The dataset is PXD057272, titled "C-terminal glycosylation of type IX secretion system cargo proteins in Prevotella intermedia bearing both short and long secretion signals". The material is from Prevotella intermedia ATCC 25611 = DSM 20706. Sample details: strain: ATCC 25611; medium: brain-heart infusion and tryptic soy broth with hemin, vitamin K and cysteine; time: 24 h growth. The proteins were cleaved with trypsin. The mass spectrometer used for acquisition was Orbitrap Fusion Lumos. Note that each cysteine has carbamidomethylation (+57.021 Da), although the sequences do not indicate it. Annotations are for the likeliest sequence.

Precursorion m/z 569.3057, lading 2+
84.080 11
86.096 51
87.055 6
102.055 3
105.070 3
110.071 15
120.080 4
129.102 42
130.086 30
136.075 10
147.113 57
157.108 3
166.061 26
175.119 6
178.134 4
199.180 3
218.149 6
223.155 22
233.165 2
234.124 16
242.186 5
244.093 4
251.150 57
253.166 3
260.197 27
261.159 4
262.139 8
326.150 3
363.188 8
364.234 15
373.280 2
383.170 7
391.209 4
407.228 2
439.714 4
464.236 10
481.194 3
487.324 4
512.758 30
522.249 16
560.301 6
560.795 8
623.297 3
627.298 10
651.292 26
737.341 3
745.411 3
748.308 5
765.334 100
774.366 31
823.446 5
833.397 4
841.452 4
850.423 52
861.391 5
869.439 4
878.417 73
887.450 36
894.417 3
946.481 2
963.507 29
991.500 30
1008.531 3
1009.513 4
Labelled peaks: 147.113 = y(1) +K, 260.197 = y(2) +L, 373.280 = y(3) +L, 487.324 = y(4) +N, 391.209 = b(3) +RAY, 522.249 = b(4) +M, 651.292 = b(5) +E, 326.150 = b(5)^2, 765.334 = b(6) +N, 383.170 = b(6)^2, 878.417 = b(7) +L, 439.714 = b(7)^2, 991.500 = b(8) +L, 129.102 = y(1)-H2O, 130.086 = y(1)-NH3, 242.186 = y(2)-H2O, 748.308 = b(6)-NH3, 861.391 = b(7)-NH3, 623.297 = a(5), 737.341 = a(6), 850.423 = a(7), 963.507 = a(8), 560.301 = p-H2O^2, 560.795 = p-NH3^2, 244.093 = int EN, 84.080 = Imm-K-NH3, 86.096 = Imm-L/I, 87.055 = Imm-N, 102.055 = Imm-E, 136.075 = Imm-Y
Best hit: RAYMENLLK - almost certain
Elemental formula: C50H84N14O14S | Theoretical neutral mass: 1136.6012 Da | Precursor mass error: -3.8 ppm | Intensity explained: 64% | Bond coverage: 6 of 8 | Stretches of unproven order: R1-Y3
Apparently also in the isolation window: IHIFYTTDK, 2+, precursor 569.30. Ions: 251.150 = b(2), 262.139 = y(2), 363.188 = y(3), 364.234 = b(3), 464.236 = y(4), 627.298 = y(5), 774.366 = y(6), 887.450 = y(7)